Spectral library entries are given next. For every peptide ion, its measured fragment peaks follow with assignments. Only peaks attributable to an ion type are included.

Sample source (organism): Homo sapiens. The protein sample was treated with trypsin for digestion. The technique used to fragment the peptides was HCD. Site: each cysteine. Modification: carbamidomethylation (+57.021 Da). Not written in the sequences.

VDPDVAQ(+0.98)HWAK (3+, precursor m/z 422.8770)
110.072 7 imm. H
129.103 23 y1-H2O
130.087 15 y1-NH3
147.113 22 y1
159.092 12 imm. W
185.093 28 DP-CO internal
187.109 91 a2
213.088 100 DP internal
215.104 89 b2
218.151 15 y2
284.161 6 a3
312.157 31 b3
324.148 9 HW internal
328.115 17 DPD internal
338.148 9 AQ(+0.98)H internal
383.194 7 PDVA internal
404.232 22 y3
512.236 8 PDVAQ(+0.98) internal
524.228 7 AQ(+0.98)HW internal
526.763 19 y9^2
541.290 27 y4
649.296 9 PDVAQ(+0.98)H internal
670.333 20 y5
741.372 60 y6
840.441 38 y7
955.464 28 y8
Estimated probability: 0.99

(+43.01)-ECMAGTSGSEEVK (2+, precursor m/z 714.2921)
129.103 10 y1-H2O
133.043 42 imm. C(cam)
147.113 27 y1
246.180 13 y2
333.086 96 b2
363.115 10 CMA internal
464.126 46 b3
648.320 11 y6
735.354 40 y7
836.393 10 y8
875.418 9 y9-H2O
893.422 100 y9
946.449 11 y10-H2O
964.453 61 y10
1095.490 13 y11
Estimated probability: 0.99

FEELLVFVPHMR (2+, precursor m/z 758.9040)
120.081 24 imm. F
235.120 14 PH internal
249.123 28 a2
277.118 62 b2
406.161 75 b3
519.241 13 b4
540.274 89 y4
639.342 17 y5
786.410 97 y6
885.479 100 y7
998.565 74 y8
Estimated probability: 0.99

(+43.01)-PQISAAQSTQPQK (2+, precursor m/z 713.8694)
101.071 6 imm. Q
113.071 7 a1
129.102 14 y1-H2O
141.066 12 b1
147.112 14 y1
226.118 18 QP internal
241.132 6 a2
269.124 100 b2
354.213 16 a3
372.224 48 y3
382.208 34 b3
451.230 15 b4-H2O
469.240 15 b4
483.255 4 y4-NH3
522.264 23 b5-H2O
540.283 13 b5
611.318 5 b6
688.355 17 y6
887.461 25 y8
958.498 27 y9
1045.525 51 y10
1158.601 18 y11
Estimated probability: 0.99

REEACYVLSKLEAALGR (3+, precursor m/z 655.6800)
102.055 13 imm. E
136.076 100 imm. Y
173.129 11 LS-CO internal
175.119 19 y1
201.124 13 LS internal
487.300 22 y5
616.341 94 y6
646.253 16 b5
729.420 69 y7
809.331 40 b6
880.395 13 a7
908.391 57 b7
944.553 35 y9
1021.458 15 b8
1057.631 18 y10
Estimated probability: 0.99

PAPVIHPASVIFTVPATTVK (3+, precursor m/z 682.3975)
141.102 55 a2
147.112 12 y1
169.097 51 b2
173.092 4 AT internal
261.159 4 IF internal
308.686 16 y6^2
392.229 5 b8^2
426.740 5 b9-H2O^2
447.271 15 PVIH internal
476.272 13 b10-H2O^2
478.302 5 b5
485.278 13 b10^2
541.820 13 b11^2
615.358 17 b6
616.366 100 y6
656.873 10 b13-H2O^2
657.374 13 b13-H2O^2 isotope
715.430 17 y7
783.449 9 b8
816.484 42 y8
939.044 45 y18^2
951.539 4 b10-H2O
963.550 41 y9
969.544 17 b10
974.564 4 y19^2
1076.632 11 y10
1082.636 16 b11
1262.732 4 y12
1430.820 22 y14
Estimated probability: 0.99